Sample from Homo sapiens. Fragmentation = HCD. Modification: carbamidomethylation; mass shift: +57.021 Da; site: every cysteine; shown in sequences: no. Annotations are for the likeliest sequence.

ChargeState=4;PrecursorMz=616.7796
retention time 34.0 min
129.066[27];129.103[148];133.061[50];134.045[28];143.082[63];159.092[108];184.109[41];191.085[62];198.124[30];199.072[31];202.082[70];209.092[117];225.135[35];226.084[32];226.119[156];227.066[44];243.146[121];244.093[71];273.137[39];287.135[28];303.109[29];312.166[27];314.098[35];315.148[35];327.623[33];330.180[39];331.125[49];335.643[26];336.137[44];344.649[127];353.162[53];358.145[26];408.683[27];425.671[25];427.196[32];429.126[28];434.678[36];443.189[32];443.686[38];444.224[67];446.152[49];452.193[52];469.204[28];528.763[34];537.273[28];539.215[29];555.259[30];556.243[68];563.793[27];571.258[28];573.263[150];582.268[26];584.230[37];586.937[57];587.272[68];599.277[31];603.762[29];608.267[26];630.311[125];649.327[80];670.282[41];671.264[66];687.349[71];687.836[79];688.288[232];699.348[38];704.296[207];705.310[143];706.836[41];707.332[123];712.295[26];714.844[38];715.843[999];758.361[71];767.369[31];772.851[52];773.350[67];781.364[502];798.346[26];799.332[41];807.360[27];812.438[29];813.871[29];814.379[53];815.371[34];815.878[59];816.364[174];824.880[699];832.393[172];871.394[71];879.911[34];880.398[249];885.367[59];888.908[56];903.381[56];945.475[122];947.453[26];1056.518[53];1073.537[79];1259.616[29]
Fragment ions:
134.045 y1 +D
704.296 y6
832.393 y7 +K
945.475 y8 +I
1073.537 y9 +Q
537.273 y9++
1259.616 y10 +W
630.311 y10++
715.843 y12++ +GN
781.364 y13++ +M
824.880 y14++ +S
888.908 y15++ +Q
243.146 b2 +NK
330.180 b3 +S
444.224 b4 +N
573.263 b5 +E
287.135 b5++
688.288 b6 +D
344.649 b6++
903.381 b8 +QS
452.193 b8++
814.379 y7-H2O
815.371 y7-NH3
1056.518 y9-NH3
528.763 y9-NH3++
706.836 y12-H2O++
707.332 y12-NH3++
772.851 y13-NH3++
815.878 y14-H2O++
879.911 y15-H2O++
880.398 y15-NH3++
225.135 b2-H2O
226.119 b2-NH3
312.166 b3-H2O
427.196 b4-NH3
556.243 b5-NH3
670.282 b6-H2O
671.264 b6-NH3
335.643 b6-H2O++
336.137 b6-NH3++
798.346 b7-H2O
885.367 b8-H2O
443.189 b8-H2O++
443.686 b8-NH3++
202.082 int(SN)
226.084 int(NE-H2O)
244.093 int(NE)
315.148 int(WQ)
331.125 int(SNE)
446.152 int(SNED)
159.092 imm(W)
773.350 y13-NH3++ M+1
Best candidate: NKSNEDQSMGNWQIKRQNGDD
Reliability: 0.99
Not ruled out: none found
PTMs: none | Molecular formula: C98H154N34O39S | Calculated monoisotopic mass: 2463.0833 Da | Mass error: +2.4 ppm | Explained intensity: 71% | Cleavages seen: 14 of 20 | Protein: Prelamin-A/C (LMNA, P02545) | Order not fixed by the main ion series: N1-K2, G10-N11, R16-D20